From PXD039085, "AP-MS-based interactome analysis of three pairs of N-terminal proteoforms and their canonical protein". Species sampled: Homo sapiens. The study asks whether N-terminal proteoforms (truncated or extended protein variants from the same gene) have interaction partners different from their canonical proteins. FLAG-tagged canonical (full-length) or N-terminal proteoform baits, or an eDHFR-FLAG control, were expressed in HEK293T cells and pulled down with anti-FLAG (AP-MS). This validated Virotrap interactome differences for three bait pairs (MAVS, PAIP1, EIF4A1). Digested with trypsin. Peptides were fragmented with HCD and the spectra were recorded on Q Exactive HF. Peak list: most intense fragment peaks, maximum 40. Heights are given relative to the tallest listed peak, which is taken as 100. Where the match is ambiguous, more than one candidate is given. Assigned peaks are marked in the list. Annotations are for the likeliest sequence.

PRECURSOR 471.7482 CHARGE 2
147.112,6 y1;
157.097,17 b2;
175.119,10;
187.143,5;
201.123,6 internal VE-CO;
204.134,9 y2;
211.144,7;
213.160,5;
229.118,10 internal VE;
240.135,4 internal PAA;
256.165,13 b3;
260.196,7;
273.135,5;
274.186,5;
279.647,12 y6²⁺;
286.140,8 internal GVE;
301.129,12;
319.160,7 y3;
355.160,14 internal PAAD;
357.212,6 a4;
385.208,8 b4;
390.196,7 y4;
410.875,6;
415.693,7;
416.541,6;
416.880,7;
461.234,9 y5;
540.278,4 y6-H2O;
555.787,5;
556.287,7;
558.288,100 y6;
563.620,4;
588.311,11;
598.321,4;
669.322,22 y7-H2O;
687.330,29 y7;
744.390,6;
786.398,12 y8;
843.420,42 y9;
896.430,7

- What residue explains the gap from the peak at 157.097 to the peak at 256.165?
  Gap of 99.068 observed, consistent with residue mass 99.068 for valine (V).

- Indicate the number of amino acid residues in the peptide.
  Its length is 10 residues.

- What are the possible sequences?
  VGVEPAADGK
Match confidence: high
Also possible: -

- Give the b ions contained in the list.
  b2, b3 and b4.

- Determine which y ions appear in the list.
  y1, y2, y3, y4, y5, y6, y7, y8 and y9.

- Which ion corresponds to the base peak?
  mz=558.288; ion=y6; description=the last 6 residues (PAADGK), charge 1+